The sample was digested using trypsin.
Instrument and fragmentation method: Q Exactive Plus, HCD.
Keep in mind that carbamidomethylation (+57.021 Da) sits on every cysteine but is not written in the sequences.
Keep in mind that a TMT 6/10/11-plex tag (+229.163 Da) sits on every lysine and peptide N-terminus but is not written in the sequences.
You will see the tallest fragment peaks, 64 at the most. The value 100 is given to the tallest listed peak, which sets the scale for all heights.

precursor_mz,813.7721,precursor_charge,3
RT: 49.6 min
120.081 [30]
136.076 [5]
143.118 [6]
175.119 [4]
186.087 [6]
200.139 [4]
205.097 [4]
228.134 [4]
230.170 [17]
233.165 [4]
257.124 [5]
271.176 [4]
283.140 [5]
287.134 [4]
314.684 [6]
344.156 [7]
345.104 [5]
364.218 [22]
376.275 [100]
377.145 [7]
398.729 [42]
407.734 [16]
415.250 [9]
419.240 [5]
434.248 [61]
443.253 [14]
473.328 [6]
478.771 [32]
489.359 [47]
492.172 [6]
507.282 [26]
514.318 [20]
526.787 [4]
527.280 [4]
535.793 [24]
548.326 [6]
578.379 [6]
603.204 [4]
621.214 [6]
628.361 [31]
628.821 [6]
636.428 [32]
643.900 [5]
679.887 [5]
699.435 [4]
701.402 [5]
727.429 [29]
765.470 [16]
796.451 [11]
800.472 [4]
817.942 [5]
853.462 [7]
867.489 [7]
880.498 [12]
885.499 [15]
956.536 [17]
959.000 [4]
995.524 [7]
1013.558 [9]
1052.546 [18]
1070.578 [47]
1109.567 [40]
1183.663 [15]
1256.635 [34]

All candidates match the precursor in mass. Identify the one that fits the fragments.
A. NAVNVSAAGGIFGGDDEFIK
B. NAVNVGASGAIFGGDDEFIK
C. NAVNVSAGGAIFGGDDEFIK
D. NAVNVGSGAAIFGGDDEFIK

The answer is A. Matched b and y ions per candidate: 19 for A, 16 for B, 17 for C and 16 for D.

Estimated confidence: very strong, 99%
Assigned peaks: 376.275 [y1], 489.359 [y2], 636.428 [y3], 765.470 [y4], 880.498 [y5], 995.524 [y6], 1052.546 [y7], 1109.567 [y8], 1256.635 [y9], 628.821 [y9^2], 415.250 [b2], 514.318 [b3], 628.361 [b4], 727.429 [b5], 885.499 [b7], 956.536 [b8], 1013.558 [b9], 1070.578 [b10], 1183.663 [b11], 796.451 [b6-H2O], 867.489 [b7-H2O], 699.435 [a5], 186.087 [int. AGG], 205.097 [int. FG], 228.134 [int. GGI], 257.124 [int. AAGG], 287.134 [int. SAAG], 345.104 [int. GGDD], 377.145 [int. FGGD], 120.081 [F immonium], 230.170 [cleaved tag]